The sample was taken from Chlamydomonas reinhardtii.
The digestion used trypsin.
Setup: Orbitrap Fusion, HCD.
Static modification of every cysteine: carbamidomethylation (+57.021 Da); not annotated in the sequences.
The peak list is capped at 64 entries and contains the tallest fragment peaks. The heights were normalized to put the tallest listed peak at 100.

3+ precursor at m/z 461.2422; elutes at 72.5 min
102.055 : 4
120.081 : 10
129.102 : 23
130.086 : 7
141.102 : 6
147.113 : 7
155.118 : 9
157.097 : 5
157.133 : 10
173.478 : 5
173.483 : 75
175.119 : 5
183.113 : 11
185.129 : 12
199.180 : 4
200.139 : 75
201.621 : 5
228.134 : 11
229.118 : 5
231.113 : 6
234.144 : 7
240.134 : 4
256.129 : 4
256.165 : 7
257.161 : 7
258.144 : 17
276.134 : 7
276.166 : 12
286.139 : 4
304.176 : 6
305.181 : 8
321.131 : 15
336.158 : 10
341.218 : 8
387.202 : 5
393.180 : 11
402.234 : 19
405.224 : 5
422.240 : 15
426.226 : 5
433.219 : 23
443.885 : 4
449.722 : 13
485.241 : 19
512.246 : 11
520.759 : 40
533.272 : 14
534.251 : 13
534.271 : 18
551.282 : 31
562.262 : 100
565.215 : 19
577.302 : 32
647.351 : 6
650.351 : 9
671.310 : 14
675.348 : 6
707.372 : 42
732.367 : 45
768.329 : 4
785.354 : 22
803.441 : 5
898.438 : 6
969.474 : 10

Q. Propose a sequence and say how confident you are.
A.
* RFEELGVEFQK	0.99

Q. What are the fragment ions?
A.
mz,ion
102.055,imm. E
120.081,imm. F
129.102,y1-H2O
130.086,y1-NH3
147.113,y1
257.161,y2-H2O
258.144,y2-NH3
286.139,int. GVE
304.176,b2
405.224,a3
422.240,y3
433.219,b3
533.272,y4-H2O
534.251,y4-NH3
551.282,y4
562.262,b4
647.351,a5
650.351,y5
675.348,b5
707.372,y6
732.367,b6
Probably co-isolated: NLLAALNHEETR (3+, m/z 460.91): y1 175.119, b2 228.134, y2 276.166, b3 341.218, y5 671.310, y6 785.354, y7 898.438, y8 969.474